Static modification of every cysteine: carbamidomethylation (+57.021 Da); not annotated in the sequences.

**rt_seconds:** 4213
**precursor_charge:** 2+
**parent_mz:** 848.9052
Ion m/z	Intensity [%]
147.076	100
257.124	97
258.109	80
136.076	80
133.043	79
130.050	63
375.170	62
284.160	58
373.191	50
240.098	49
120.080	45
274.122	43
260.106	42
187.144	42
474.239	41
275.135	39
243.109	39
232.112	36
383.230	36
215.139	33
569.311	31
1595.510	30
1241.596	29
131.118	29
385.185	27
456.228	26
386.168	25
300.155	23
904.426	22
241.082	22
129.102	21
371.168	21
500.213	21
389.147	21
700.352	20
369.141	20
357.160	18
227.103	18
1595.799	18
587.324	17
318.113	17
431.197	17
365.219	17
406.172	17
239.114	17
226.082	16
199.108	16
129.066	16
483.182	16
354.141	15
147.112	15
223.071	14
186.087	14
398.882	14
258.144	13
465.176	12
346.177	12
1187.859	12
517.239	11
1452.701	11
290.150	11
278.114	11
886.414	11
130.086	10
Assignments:
* 147.076 = y1+
* 275.135 = y2+
* 517.239 = y4+
* 215.139 = b2+
* 375.170 = b3+
* 474.239 = b4+
* 587.324 = b5+
* 904.426 = b8+
* 129.066 = y1-H2O+
* 130.050 = y1-NH3+
* 257.124 = y2-H2O+
* 258.109 = y2-NH3+
* 385.185 = y3-H2O+
* 386.168 = y3-NH3+
* 500.213 = y4-NH3+
* 357.160 = b3-H2O+
* 456.228 = b4-H2O+
* 569.311 = b5-H2O+
* 700.352 = b6-H2O+
* 886.414 = b8-H2O+
* 187.144 = a2+
* 300.155 = int(GEI)
* 318.113 = int(MGE)
* 371.168 = int(NQQ)
* 373.191 = int(LCV)
* 406.172 = int(YNQ)
* 431.197 = int(LMGE)
* 133.043 = Imm-C(cam)
* 136.076 = Imm-Y
Proposed sequence: TLCVLMGEIYNQQQ
Probability: 0.99
Modified residues: only the fixed ones; Molecular formula: C72H117N19O24S2; Calculated mass: 1695.7960 Da; Error: -0.1 ppm; Explained intensity: 58%; Bond coverage: 8 of 13; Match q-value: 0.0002; Precursor neutral mass: 1695.796 Da; Order not shown by the fragments: T1-L2, M6-E8, I9-Y10, N11-Q12

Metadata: The origin of the sample is Schistosoma mansoni. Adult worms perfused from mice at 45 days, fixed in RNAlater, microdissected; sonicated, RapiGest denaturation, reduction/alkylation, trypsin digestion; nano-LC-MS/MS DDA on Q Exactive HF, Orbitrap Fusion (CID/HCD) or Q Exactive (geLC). Experimental condition: material: esophageal fragment; time: adult, 45 days after mouse infection. The sample was digested using trypsin.